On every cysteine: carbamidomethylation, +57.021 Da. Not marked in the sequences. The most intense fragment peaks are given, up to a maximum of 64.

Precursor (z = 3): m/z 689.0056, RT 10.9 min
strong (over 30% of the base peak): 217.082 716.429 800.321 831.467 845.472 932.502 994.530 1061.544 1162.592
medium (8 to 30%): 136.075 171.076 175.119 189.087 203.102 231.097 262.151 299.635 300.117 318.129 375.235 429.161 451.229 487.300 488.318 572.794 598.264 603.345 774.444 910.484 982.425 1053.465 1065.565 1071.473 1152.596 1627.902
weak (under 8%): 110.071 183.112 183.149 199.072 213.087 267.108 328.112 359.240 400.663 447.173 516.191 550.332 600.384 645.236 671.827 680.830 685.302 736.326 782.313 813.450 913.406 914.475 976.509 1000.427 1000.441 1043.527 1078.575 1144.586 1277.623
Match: HEALM(ox)SDLSAYGSSIQALR, almost certain, 99%
Modifications: oxidation on M5
Molecular formula: C87H141N25O31S
Bond coverage: 14 of 18
Measured neutral mass: 2063.995 Da
Stretches of unproven order: H1-E2, A3-L4, A17-L18
Fragment annotation: 175.119 = y1 | 359.240 = y3 | 487.300 = y4 | 600.384 = y5 | 774.444 = y7 | 831.467 = y8 | 994.530 = y9 | 1065.565 = y10 | 1152.596 = y11 | 267.108 = b2 | 451.229 = b4 | 598.264 = b5 | 299.635 = b5++ | 685.302 = b6 | 800.321 = b7 | 400.663 = b7++ | 913.406 = b8 | 1000.441 = b9 | 1071.473 = b10 | 813.450 = y8-H2O | 736.326 = b7-CH4SO | 782.313 = b7-H2O | 982.425 = b9-H2O | 1053.465 = b10-H2O | 110.071 = imm. H | 136.075 = imm. Y

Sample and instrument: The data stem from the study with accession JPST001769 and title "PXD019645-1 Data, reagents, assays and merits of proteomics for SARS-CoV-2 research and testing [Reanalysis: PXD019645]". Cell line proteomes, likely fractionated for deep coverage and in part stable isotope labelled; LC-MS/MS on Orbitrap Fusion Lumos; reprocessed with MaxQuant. The digest was prepared with trypsin. The measurements were made on Orbitrap Fusion Lumos.